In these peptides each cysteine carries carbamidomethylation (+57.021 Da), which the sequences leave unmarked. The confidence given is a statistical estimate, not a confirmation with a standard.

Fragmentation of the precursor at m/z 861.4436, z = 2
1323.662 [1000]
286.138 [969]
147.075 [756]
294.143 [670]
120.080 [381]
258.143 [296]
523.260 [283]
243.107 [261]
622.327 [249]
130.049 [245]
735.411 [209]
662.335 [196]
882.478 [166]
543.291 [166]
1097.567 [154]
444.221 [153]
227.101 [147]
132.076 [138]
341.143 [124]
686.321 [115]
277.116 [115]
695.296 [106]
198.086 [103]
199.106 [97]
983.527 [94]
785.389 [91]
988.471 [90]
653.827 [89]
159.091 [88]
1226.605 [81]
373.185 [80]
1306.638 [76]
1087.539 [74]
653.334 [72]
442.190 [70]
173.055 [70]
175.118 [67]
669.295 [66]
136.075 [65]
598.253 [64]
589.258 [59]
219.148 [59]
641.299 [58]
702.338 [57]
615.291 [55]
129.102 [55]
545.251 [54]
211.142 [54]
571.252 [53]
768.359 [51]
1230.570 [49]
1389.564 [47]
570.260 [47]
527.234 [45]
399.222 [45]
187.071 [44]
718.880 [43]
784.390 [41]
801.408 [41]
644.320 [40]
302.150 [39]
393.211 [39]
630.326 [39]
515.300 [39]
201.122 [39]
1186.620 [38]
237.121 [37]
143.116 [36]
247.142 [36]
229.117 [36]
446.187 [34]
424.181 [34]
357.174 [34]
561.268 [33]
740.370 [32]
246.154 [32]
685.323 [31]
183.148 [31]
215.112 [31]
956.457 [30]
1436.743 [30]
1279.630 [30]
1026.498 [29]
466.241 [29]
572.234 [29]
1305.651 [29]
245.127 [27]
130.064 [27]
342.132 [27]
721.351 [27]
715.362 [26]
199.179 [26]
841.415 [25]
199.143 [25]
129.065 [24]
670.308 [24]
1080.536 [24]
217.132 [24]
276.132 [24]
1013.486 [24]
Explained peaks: -
Best hit: no reliable match
Observed mass: 1720.873 Da

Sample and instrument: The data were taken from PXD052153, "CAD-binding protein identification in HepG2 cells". The biological material was derived from Homo sapiens. Sample conditions: strain: HepG2; material: cell lysate; genotype: stable expression of FLAG-tagged CAD; treatment: pull-down with bait FLAG-CAD; extract: anti-FLAG M2 affinity purification, on-bead tryptic digest. Proteolysis: trypsin. The measurements used Q Exactive as the mass spectrometer and HCD for fragmentation.